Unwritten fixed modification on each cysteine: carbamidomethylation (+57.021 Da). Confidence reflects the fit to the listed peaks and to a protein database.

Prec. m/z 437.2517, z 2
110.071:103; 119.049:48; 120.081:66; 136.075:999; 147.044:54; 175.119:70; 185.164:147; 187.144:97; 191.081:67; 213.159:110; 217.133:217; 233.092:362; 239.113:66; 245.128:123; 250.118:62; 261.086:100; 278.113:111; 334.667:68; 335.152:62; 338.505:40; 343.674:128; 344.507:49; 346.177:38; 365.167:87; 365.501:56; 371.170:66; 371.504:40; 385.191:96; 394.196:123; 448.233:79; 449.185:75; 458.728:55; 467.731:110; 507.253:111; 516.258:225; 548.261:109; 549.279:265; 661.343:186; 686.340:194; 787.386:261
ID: LVIVGCGR (fairly high, 90%)
Elemental formula: C37H68N12O10S
Calculated monoisotopic mass: 872.4902 Da
Backbone bonds with an ion: 3 of 7
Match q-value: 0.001
Observed mass: 872.489 Da
Order taken from the database: L1-V2, V4-G7
Fragment annotation: {"175.119": "y1", "185.164": "a2", "213.159": "b2", "548.261": "y5", "661.343": "y6"}
Likely interfering peptide: YNPFTHTICR (3+), giving b2 278.113, y2 335.152, y3 448.233, y4 549.279, y5 686.340, y6 787.386

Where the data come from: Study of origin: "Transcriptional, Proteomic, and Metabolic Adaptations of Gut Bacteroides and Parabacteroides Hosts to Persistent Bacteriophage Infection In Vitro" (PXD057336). Digestion protease: trypsin. Fragmentation: HCD; instrument: Orbitrap Exploris 480.